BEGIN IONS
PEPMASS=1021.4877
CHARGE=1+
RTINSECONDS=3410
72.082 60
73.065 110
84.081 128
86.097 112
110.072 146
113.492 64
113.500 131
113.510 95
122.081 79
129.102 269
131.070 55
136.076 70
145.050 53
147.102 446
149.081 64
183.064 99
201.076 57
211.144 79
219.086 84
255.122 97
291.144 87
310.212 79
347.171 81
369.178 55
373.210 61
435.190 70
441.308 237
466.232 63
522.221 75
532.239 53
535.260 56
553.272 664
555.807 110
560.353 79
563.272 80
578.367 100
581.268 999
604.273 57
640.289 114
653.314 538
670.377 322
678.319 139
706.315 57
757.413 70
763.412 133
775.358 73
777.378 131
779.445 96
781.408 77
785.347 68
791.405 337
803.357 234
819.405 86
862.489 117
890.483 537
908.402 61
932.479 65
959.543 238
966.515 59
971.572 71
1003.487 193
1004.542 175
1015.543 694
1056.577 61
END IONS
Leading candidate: (pyro)-QEKPSSYSL
Confidence: 99%
Backbone bonds with an ion: 5 of 8 | Measured neutral mass: 1020.480 Da
Fragment annotation: [(653.314, "y6"), (781.408, "y7"), (369.178, "b3"), (466.232, "b4"), (640.289, "b6"), (803.357, "b7"), (785.347, "b7-H2O"), (775.358, "a7"), (435.190, "internal PSSY"), (522.221, "internal PSSYS"), (84.081, "imm K-NH3"), (86.097, "imm L/I"), (136.076, "imm Y")]
Likely interfering peptide: IESNHPIVL [z=1] - y4 441.308, y5 578.367, b5 581.268, b6 678.319, y7 779.445, b7 791.405

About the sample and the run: The sample originates from Homo sapiens. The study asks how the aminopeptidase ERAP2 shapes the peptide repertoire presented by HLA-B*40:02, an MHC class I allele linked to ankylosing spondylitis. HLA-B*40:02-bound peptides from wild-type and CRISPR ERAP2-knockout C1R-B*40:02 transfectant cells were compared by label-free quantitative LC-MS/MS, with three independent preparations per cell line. Experimental condition: strain: HMy2.C1R transfected with HLA-B*40:02; material: B lymphoblastoid cells; extract: HLA class I-bound peptides (W6/32 immunoaffinity, acid elution). Note that the peptides were measured with no protease digestion. The instrument in this experiment was Q Exactive; ions were fragmented by HCD.